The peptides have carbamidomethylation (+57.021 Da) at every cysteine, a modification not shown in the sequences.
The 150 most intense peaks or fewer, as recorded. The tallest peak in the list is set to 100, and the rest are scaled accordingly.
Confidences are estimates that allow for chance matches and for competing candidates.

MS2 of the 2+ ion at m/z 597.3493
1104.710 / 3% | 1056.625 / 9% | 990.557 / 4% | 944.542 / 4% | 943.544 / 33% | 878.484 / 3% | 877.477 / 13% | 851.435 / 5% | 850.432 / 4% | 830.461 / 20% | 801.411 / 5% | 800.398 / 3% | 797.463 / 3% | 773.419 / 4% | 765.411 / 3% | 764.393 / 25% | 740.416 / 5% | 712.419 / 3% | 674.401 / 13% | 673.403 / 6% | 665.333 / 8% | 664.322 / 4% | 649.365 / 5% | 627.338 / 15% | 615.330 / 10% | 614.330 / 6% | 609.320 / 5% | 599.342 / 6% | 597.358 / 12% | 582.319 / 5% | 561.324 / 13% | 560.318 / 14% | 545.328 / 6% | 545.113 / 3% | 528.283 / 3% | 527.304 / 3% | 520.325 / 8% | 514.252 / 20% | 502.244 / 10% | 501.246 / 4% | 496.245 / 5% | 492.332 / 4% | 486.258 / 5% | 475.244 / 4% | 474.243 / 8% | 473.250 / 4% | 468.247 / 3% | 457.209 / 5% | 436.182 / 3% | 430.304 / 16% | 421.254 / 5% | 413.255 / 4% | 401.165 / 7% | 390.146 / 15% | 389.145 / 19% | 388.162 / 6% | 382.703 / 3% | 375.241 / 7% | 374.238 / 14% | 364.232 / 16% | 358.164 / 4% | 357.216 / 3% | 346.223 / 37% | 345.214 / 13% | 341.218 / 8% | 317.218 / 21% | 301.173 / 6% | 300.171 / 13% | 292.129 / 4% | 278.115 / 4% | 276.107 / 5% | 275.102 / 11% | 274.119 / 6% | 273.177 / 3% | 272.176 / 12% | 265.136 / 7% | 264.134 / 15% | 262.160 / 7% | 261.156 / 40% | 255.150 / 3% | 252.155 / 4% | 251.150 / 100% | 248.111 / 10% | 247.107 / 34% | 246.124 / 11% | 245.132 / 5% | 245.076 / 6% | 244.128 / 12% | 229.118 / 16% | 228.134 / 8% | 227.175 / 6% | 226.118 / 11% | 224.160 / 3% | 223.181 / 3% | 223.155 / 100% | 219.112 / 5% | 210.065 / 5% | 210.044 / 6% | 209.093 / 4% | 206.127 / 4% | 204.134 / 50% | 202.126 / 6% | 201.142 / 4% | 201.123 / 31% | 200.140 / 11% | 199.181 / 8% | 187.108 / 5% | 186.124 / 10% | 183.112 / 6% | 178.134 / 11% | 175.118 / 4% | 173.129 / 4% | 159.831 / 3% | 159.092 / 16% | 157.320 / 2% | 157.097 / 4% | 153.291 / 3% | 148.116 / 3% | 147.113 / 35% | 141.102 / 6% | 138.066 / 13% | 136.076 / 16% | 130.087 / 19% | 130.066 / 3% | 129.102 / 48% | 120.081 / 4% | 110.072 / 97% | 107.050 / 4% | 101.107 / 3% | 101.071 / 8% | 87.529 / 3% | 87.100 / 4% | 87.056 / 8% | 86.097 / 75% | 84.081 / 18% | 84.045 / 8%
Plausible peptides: {"HLIGVEDLLGK": "near certain, 99%"}
PTMs: none | Mass error: +2.1 ppm | Backbone bonds with an ion: 10 of 10 | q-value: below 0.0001 | From protein: Spectrin beta chain (sma-1, G5EFW3) | Location: 660-670 | Order not shown by the fragments: none
Peaks accounted for: 84.05 = imm. E-H2O | 84.08 = imm. K-NH3 | 86.10 = imm. L/I | 87.10 = imm. L/I M+1 | 101.11 = imm. K | 110.07 = imm. H | 129.10 = y1-H2O | 130.09 = y1-NH3 | 147.11 = y1 | 148.12 = y1 M+1 | 157.10 = GV internal | 186.12 = y2-H2O | 187.11 = y2-NH3 | 199.18 = LI-CO internal | 201.12 = VE-CO internal | 202.13 = VE-CO internal M+1 | 204.13 = y2 | 223.16 = a2 | 224.16 = a2 M+1 | 227.18 = LI internal | 229.12 = VE internal | 245.08 = ED internal | 251.15 = b2 | 252.16 = b2 M+1 | 317.22 = y3 | 346.22 = b3-H2O | 364.23 = b3 | 382.70 = b7++ | 401.17 = GVED internal | 421.25 = b4 | 430.30 = y4 | 492.33 = a5 | 520.33 = b5 | 545.33 = y5 | 649.37 = b6 | 764.39 = b7 | 830.46 = y8 | 877.48 = b8 | 878.48 = b8 M+1 | 943.54 = y9 | 944.54 = y9 M+1 | 990.56 = b9 | 1056.63 = y10

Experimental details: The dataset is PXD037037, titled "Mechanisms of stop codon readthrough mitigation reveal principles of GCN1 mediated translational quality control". Organisms in this study: Caenorhabditis elegans and Homo sapiens. For digestion, trypsin was used. Mass spectrometer: Q Exactive HF. Fragmentation method: HCD.